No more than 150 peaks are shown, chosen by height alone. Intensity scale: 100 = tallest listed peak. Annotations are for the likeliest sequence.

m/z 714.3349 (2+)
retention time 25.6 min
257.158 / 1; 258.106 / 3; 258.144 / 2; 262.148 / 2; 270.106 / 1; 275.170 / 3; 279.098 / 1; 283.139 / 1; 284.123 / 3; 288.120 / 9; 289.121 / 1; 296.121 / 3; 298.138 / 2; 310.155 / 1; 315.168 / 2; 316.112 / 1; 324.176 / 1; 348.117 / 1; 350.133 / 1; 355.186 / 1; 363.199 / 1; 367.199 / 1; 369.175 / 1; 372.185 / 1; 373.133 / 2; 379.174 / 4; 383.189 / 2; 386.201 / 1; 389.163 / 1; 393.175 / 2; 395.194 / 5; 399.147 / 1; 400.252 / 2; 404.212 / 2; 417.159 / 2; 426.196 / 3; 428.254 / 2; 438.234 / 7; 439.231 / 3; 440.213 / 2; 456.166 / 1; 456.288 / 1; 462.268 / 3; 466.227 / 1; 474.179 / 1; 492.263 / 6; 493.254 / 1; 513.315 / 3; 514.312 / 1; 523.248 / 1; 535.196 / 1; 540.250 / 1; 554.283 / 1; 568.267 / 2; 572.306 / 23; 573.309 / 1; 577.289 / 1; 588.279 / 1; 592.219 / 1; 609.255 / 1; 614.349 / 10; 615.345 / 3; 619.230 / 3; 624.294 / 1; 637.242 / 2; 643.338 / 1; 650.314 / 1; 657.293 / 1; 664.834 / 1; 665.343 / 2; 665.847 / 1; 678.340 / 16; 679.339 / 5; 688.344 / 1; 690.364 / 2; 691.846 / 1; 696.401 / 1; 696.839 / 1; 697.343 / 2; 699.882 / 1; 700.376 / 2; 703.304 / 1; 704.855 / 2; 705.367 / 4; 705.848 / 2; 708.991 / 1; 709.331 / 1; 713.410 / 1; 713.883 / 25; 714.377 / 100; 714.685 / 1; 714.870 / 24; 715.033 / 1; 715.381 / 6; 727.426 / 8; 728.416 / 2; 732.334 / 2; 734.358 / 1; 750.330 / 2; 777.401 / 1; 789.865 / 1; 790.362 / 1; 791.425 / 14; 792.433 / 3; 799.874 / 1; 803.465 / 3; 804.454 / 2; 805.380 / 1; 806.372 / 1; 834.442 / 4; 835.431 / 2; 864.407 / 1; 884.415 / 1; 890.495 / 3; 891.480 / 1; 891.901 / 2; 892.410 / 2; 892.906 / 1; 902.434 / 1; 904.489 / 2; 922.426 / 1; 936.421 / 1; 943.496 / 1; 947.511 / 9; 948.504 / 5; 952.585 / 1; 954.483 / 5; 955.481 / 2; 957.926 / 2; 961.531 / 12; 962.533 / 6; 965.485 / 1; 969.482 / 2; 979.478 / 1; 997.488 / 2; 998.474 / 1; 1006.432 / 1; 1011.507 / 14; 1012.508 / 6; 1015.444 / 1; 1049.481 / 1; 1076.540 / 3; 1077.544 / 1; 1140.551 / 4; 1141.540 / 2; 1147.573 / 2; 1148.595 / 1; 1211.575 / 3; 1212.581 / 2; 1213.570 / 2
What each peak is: 258.106 AEG internal, 270.106 b3-H2O, 288.120 b3, 289.121 b3 iso1, 316.112 DAE internal, 350.133 EGY internal, 373.133 DAEG internal, 379.174 y3, 399.147 b4-H2O, 417.159 b4, 456.166 b5-H2O, 474.179 b5, 492.263 y4, 609.255 a6, 619.230 b6-H2O, 637.242 b6, 678.340 y5, 679.339 y5 iso1, 727.426 y6-CH4SO, 732.334 b7-H2O, 750.330 b7, 791.425 y6, 792.433 y6 iso1, 936.421 b8, 947.511 y8-CH4SO, 954.483 y7, 955.481 y7 iso1, 1011.507 y8, 1012.508 y8 iso1, 1049.481 b9, 1140.551 y9, 1211.575 y10, 1212.581 y10 iso1
Ranking:
* TDAEGYIWLM[+15.9949]GR (confidence 0.99)
Calculated monoisotopic mass: 1426.6551 Da
Precursor error: +0.1 ppm
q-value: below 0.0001
From protein: Acetyl-coenzyme A synthetase (acsA, Q1D984)
Organism: Myxococcus xanthus
Measured neutral mass: 1426.655 Da
Order taken from the database: T1-D2, M10-R12

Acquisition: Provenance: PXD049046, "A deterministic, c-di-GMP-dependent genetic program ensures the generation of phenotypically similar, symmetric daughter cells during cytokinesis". Sample organism: Myxococcus xanthus. Proteins were proteolysed with trypsin. Mass spectrometer Orbitrap Exploris 480, fragmentation HCD.